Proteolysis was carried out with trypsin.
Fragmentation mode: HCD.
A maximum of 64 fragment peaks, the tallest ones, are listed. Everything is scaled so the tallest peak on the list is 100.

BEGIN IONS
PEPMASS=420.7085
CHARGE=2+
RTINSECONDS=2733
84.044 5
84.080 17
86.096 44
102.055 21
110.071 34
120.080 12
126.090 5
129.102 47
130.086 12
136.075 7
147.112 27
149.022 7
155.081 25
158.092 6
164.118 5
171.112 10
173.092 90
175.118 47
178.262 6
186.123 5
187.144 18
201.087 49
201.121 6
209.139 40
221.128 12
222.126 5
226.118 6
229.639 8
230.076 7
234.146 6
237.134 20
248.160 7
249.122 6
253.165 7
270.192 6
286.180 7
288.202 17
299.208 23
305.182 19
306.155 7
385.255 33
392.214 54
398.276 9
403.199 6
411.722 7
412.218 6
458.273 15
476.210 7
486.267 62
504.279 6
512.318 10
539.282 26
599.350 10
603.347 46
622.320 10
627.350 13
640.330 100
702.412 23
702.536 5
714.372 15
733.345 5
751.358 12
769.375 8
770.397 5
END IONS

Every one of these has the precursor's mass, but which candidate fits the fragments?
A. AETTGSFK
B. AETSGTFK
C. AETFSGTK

C, that is, AETFSGTK. In terms of matched b and y ions, the counts are 5 for A, 5 for B and 8 for C.

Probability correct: 0.99
Fragment annotation:
| m/z | ion |
|---|---|
| 640.330 | y6 |
| 173.092 | a2 |
| 392.214 | y4 |
| 201.087 | b2 |
| 129.102 | y1-H2O |
| 147.112 | y1 |
| 539.282 | y5 |
| 102.055 | imm E |
| 305.182 | y3 |
| 84.080 | imm K-NH3 |
| 751.358 | y7-H2O |
| 130.086 | y1-NH3 |
| 120.080 | imm F |
| 622.320 | y6-H2O |
| 769.375 | y7 |
| 248.160 | y2 |
| 84.044 | imm E-H2O |